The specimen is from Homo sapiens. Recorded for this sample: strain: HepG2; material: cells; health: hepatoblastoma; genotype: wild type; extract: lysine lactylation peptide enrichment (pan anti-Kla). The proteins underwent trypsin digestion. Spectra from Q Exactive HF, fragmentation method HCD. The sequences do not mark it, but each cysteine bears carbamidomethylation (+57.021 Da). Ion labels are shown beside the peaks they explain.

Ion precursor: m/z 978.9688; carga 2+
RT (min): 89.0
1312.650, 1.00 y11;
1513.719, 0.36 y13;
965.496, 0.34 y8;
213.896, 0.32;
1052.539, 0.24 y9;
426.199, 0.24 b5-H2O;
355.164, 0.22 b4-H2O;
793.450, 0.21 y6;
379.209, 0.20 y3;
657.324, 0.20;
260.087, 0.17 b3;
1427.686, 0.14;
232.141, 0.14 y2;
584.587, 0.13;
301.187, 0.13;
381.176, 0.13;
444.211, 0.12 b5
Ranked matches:
* DGSLASNPYSGDLTK[+72.0211]FGR	40%
Measured neutral mass: 1955.923 Da